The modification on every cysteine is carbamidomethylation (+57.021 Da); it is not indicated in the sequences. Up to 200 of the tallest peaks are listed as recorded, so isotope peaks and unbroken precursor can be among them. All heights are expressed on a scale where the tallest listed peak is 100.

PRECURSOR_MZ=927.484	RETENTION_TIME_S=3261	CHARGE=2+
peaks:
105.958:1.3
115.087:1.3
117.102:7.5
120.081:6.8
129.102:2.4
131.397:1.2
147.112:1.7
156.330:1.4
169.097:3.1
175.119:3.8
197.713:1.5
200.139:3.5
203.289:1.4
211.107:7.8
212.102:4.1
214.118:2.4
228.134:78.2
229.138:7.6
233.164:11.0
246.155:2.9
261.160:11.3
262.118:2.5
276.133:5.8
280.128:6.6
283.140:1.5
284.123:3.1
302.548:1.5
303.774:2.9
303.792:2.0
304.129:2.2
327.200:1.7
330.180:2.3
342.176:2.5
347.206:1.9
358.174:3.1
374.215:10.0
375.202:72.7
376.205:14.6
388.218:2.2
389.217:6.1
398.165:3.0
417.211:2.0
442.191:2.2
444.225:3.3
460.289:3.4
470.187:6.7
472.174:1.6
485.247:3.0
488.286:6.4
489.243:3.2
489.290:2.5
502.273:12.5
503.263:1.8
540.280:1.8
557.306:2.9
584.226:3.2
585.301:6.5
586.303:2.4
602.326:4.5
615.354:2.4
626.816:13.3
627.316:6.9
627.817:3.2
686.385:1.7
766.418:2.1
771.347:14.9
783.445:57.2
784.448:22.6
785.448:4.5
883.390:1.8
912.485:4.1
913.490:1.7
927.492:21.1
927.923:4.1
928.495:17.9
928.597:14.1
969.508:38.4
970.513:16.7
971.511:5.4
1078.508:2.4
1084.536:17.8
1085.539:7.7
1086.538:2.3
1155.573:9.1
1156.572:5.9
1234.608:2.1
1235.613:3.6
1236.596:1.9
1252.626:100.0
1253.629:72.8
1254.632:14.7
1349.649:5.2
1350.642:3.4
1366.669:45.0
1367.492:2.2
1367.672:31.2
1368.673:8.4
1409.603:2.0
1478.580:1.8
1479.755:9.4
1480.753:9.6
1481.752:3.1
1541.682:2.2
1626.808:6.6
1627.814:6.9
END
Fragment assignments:
y1 +R: 175.12
y2 +A: 246.16
y4 +GA: 374.22
y5 +Q: 502.27
y6 +I: 615.35
y8 +PA: 783.45
y9 +E: 912.49
y10 +G: 969.51
y11 +D: 1084.54
y12 +A: 1155.57
y13 +P: 1252.63
y13^2+: 626.82
y14 +N: 1366.67
y15 +I: 1479.76
y16 +F: 1626.81
b2 +VQ: 228.13
b3 +F: 375.20
b4 +I: 488.29
b5 +N: 602.33
y5-17: 485.25
y8-17: 766.42
y13-18: 1234.61
y14-17: 1349.65
b2-17: 211.11
b3-17: 358.17
b5-17: 585.30
a2: 200.14
a3: 347.21
a4: 460.29
PA internal: 169.10
NP internal: 212.10
FI-28 internal: 233.16
FI internal: 261.16
QF internal: 276.13
NPA internal: 283.14
PAD internal: 284.12
QFI internal: 389.22
NPAD internal: 398.17
PADGE internal: 470.19
QFIN internal: 503.26
F immonium: 120.08
b2 M+1: 229.14
b3 M+1: 376.21
b4 M+1: 489.29
b5-17 M+1: 586.30
y13^2+ M+1: 627.32
y13^2+ M+2: 627.82
y8 M+1: 784.45
y8 M+2: 785.45
y9 M+1: 913.49
y10 M+1: 970.51
y10 M+2: 971.51
y11 M+1: 1085.54
y11 M+2: 1086.54
y12 M+1: 1156.57
y13 M+1: 1253.63
y13 M+2: 1254.63
y14-17 M+1: 1350.64
y14 M+1: 1367.67
y14 M+2: 1368.67
y15 M+1: 1480.75
y15 M+2: 1481.75
y16 M+1: 1627.81
Possible sequences:
  VQFINPADGEPAIQGAAR	0.99
Share of listed intensity explained: 84%
Bond coverage: 14 of 17
Neutral mass: 1852.953 Da

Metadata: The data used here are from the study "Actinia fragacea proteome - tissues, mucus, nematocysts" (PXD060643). Taxonomy: Actinia fragacea. Conditions of this sample: material: nematocysts; extract: SDT buffer protein extract, trypsin digest. Digestion of the proteins employed trypsin. Which instrument? Q Exactive HF.